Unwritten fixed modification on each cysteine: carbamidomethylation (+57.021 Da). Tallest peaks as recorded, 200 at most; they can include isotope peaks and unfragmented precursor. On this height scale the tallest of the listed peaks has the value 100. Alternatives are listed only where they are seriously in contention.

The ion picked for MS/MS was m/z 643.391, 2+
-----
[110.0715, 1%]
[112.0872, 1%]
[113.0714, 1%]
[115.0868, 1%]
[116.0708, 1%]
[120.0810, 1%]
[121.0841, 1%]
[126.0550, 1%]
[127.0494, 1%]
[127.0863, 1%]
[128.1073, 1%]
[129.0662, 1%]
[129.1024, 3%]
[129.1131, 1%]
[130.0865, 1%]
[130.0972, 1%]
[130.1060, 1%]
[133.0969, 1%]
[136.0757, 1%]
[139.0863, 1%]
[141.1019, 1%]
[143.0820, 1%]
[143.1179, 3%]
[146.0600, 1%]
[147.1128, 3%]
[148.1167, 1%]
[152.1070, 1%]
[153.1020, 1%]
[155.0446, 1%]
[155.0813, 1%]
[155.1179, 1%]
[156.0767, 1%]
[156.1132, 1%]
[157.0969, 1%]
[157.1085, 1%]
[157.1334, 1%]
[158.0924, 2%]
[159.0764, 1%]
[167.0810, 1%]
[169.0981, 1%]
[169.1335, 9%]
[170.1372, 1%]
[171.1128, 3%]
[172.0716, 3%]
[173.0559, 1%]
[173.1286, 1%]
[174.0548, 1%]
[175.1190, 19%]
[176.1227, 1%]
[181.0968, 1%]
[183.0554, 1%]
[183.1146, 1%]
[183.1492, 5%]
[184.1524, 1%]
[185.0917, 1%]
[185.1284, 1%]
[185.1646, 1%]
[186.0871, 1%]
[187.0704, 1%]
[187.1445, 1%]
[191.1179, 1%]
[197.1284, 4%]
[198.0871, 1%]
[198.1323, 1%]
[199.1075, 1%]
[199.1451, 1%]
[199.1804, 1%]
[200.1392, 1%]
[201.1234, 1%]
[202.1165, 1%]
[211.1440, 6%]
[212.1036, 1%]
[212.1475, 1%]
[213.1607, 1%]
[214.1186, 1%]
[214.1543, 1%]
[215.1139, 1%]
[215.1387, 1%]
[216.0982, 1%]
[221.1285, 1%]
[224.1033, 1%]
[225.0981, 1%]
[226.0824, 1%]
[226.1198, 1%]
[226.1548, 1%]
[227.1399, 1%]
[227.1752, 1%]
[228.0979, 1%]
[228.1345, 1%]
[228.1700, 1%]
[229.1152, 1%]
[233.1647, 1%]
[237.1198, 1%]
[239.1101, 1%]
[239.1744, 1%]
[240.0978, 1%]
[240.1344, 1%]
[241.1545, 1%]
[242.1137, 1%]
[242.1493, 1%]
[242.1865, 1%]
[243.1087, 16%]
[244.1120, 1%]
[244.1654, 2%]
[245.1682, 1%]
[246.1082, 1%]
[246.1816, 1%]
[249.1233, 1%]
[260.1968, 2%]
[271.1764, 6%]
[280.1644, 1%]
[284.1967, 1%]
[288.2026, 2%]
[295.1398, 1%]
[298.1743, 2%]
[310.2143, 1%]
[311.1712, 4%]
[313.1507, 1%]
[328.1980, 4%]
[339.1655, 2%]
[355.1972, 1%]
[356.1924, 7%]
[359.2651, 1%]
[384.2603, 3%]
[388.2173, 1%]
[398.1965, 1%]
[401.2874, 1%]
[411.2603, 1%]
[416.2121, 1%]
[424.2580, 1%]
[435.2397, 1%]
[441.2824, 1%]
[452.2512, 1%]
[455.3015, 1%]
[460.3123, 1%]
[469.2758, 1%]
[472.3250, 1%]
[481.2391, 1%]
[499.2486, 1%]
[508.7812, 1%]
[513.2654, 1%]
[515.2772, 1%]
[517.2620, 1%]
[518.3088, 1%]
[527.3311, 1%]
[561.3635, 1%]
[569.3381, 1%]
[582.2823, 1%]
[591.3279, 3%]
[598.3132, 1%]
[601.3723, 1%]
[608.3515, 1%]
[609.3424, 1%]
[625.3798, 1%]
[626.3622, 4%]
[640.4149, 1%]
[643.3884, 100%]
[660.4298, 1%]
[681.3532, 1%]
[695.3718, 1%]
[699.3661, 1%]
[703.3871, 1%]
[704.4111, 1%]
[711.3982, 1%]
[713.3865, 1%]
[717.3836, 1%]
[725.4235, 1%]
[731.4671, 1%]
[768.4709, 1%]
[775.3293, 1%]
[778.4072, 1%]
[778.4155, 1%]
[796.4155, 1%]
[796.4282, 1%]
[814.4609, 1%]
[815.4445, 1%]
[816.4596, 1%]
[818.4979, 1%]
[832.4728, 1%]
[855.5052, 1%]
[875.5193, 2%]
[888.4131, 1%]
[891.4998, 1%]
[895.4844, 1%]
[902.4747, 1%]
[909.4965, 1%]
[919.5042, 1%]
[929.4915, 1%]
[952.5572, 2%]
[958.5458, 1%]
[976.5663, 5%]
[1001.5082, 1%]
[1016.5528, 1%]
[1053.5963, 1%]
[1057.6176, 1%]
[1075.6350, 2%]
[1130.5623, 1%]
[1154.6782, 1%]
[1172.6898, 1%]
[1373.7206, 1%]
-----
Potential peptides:
- LPVTGSAVTTVLK (99%)
Molecular formula: C58H104N14O18 | Calculated monoisotopic mass: 1284.7653 Da | Bonds covered: 12 of 12 | Order taken from the database: none
Fragment ions: [(643.3884, "precursor(2+)"), (211.1440, "b2"), (976.5663, "y10"), (183.1492, "a2"), (147.1128, "y1"), (129.1024, "y1-18"), (875.5193, "y9"), (298.1743, "PVT internal"), (260.1968, "y2"), (1075.6350, "y11"), (130.0865, "y1-17"), (561.3635, "y5"), (1172.6898, "y12"), (1154.6782, "y12-18"), (280.1644, "PVT-18 internal"), (460.3123, "y4"), (198.0871, "GSA-18 internal"), (310.2143, "b3"), (359.2651, "y3"), (660.4298, "y6"), (818.4979, "y8"), (216.0982, "GSA internal"), (212.1475, "b2 13C"), (411.2603, "b4"), (731.4671, "y7"), (355.1972, "PVTG internal"), (184.1524, "a2 13C"), (242.1865, "y2-18"), (1057.6176, "y11-18"), (513.2654, "PVTGSA internal"), (725.4235, "b8"), (148.1167, "y1 13C"), (246.1082, "TGS internal"), (909.4965, "b10-18"), (228.0979, "TGS-18 internal")]

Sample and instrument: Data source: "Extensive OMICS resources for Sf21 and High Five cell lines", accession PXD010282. Organisms in this study: Spodoptera frugiperda and Trichoplusia ni. Recorded for this sample: strain: Sf21; material: cells; extract: tryptic peptides, high pH reversed-phase prefractionated; method: MaxQuant Andromeda peak list, HCD FTMS. Cleaved with trypsin. Processing: isotope clusters collapsed and converted to charge 1; other peaks left as measured.